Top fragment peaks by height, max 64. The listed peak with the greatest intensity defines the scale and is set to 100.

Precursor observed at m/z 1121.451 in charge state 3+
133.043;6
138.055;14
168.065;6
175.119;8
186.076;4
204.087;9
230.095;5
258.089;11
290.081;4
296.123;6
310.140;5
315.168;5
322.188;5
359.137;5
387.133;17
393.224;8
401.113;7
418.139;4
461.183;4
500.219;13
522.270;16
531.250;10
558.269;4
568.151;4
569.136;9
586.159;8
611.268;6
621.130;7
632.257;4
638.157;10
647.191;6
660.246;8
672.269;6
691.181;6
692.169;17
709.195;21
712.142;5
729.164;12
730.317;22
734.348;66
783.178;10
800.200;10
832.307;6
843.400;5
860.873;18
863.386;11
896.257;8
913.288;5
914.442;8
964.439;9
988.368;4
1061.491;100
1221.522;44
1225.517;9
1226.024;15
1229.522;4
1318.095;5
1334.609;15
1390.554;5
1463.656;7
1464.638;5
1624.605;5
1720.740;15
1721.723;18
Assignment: QEC[+57.0215]C[+47.9847]C[+57.0215]ALKGEGWGDPC[+57.0215]ELC[+57.0215]PTEPDEAFR - 0.90
Matched intensity: 69% | Cleavages seen: 17 of 27 | Protein: Fibrillin-1 (FBN1, P35555) | Location: 2081-2108 | Species: Homo sapiens
Interpreted peaks: 133.043 [imm(C(cam))] | 175.119 [y1] | 230.095 [int(PC[+57.0215]-CO)] | 258.089 [int(PC[+57.0215])] | 290.081 [int(EC[+57.0215])] | 315.168 [int(KGE)] | 322.188 [y2] | 359.137 [int(WGD)] | 387.133 [int(PC[+57.0215]E)] | 393.224 [y3] | 401.113 [b3-NH3] | 418.139 [b3] | 500.219 [int(PC[+57.0215]EL)] | 522.270 [y4] | 531.250 [y9^2+] | 569.136 [b4] | 611.268 [y10^2+] | 660.246 [int(PC[+57.0215]ELC[+57.0215])] | 712.142 [b5-NH3] | 729.164 [b5] | 734.348 [y6] | 783.178 [b6-NH3] | 800.200 [b6] | 860.873 [y14^2+] | 863.386 [y7] | 896.257 [b7-NH3] | 913.288 [b7] | 964.439 [y8] | 1061.491 [y9] | 1221.522 [y10] | 1225.517 [y21^2+] | 1226.024 [y21^2+ isotope] | 1334.609 [y11] | 1463.656 [y12] | 1720.740 [y14]

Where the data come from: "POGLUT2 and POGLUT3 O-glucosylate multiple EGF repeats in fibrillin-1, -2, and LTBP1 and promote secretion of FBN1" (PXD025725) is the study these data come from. Taxonomy: Homo sapiens. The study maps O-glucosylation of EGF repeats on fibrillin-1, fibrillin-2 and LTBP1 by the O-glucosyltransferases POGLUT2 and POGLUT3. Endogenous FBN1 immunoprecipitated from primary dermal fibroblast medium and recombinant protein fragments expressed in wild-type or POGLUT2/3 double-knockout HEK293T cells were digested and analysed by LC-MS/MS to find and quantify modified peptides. The protein sample was treated with trypsin for digestion. Fragment spectra were generated by HCD and measured on Q Exactive.